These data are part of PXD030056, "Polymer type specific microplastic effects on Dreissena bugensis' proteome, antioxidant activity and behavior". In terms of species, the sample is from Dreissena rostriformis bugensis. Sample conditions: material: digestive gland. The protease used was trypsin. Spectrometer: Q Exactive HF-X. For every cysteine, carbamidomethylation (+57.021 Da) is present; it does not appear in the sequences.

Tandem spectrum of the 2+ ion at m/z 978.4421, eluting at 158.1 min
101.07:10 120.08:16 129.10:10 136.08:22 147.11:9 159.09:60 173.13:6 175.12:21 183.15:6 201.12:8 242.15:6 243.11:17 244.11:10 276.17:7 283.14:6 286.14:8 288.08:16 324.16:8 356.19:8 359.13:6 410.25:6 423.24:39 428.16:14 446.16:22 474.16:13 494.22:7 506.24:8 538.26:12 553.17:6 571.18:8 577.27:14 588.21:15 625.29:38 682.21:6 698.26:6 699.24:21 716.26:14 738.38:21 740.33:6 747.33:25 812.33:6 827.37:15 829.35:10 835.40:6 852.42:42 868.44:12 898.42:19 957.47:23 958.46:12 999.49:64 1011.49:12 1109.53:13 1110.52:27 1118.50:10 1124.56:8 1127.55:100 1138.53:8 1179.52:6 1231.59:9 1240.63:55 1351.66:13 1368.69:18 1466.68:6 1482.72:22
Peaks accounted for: Q immonium 101.07; F immonium 120.08; W immonium 159.09; LS-CO internal 173.13; y1 175.12; LS internal 201.12; QI internal 242.15; NQ internal 243.11; GW internal 244.11; y2 276.17; b3 288.08; NQI internal 356.19; DGW internal 359.13; y3 423.24; a4 446.16; b4 474.16; y4 538.26; b5-NH3 571.18; b5 588.21; y5 625.29; b6-H2O 698.26; b6-NH3 699.24; b6 716.26; y6 738.38; b7-NH3 812.33; b7 829.35; y7-NH3 835.40; y7 852.42; y8 999.49; y9-H2O 1109.53; y9-NH3 1110.52; y9 1127.55; y10 1240.63; y11-NH3 1351.66; y11 1368.69; y12 1482.72
Leading candidate: DDGWNQIQFNLSDFTR (99%)
PTMs: none | Molecular formula: C86H122N24O29 | Monoisotopic mass: 1954.8810 Da | Precursor error: -5.8 ppm | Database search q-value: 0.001 | Neutral mass: 1954.870 Da | Cleavage: one end was not made by the enzyme